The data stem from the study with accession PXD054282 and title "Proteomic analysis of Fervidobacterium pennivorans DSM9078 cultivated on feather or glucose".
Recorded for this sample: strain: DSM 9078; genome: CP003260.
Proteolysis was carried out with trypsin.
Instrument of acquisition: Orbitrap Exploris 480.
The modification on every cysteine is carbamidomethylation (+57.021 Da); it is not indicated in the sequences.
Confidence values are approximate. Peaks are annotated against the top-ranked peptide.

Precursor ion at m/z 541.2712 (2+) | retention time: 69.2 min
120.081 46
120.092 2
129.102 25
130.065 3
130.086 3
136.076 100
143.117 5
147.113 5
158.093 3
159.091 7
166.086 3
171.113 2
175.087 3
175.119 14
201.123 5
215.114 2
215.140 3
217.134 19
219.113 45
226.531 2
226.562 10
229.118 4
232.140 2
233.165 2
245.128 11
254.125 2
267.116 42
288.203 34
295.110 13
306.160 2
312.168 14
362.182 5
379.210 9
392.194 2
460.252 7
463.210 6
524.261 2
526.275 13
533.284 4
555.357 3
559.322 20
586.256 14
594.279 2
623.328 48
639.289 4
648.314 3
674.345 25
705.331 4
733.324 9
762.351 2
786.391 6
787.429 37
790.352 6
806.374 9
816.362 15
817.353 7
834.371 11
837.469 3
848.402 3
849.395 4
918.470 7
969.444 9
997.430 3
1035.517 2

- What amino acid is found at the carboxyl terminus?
  Residue: arginine (R).

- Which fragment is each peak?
  immonium Y (136.08) | a2 (267.12) | y7 (787.43) | y2 (288.20) | y6 (674.35) | y5 (559.32) | y1 (175.12) | b2 (295.11) | y8 (918.47) | y4 (460.25) | int ID-CO (201.12) | int ID (229.12) | y1-NH3 (158.09)

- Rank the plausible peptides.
  1. YMIDVGDLR (prob. 0.99)

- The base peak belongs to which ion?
  mz=136.076; ion=immonium Y; description=the immonium ion of tyrosine

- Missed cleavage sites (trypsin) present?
  Zero.

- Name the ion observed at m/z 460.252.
  The signal at m/z 460.252 is annotated y4: the last 4 residues (GDLR), charge 1+.

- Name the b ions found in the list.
  b2.